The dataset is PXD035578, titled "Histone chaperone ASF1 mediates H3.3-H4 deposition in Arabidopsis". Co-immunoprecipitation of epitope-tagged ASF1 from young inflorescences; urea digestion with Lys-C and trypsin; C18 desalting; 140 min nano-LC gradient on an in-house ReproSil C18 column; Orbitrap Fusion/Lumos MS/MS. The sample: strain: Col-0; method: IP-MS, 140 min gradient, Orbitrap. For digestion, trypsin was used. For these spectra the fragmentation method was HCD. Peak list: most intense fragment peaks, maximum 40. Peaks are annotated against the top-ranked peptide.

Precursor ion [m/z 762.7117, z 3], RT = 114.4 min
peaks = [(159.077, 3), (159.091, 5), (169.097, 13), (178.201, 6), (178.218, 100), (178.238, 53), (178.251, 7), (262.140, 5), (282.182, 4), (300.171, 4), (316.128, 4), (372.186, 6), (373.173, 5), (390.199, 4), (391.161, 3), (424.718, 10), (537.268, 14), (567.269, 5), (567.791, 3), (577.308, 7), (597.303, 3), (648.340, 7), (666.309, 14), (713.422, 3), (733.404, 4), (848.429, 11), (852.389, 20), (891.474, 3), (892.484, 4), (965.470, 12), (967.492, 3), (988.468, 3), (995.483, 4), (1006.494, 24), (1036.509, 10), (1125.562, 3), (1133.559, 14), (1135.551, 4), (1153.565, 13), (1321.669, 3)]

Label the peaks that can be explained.
159.077: b_2 | 159.091: immonium W | 169.097: PA internal | 262.140: y_2 | 282.182: PAL internal | 300.171: LW internal | 316.128: WE internal | 372.186: y_3-H2O | 373.173: y_3-NH3 | 390.199: y_3 | 391.161: FQD internal | 537.268: y_4 | 577.308: b_6 | 597.303: PALWE internal | 648.340: b_7 | 666.309: y_5 | 852.389: y_6 | 891.474: b_10 | 965.470: y_7 | 1006.494: b_11 | 1036.509: y_8 | 1125.562: a_12 | 1133.559: y_9 | 1135.551: b_12-H2O | 1153.565: b_12

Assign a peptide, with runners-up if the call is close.
ASPALHASGVDFPALWEFQDK (prob. 0.99)

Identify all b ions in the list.
b2, b6, b7, b10, b11 and b12.

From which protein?
DNA-directed RNA polymerase I subunit 1 (NRPA1, Q9SVY0), residues 1522 to 1542; the same sequence is also encoded elsewhere (other genes: 3).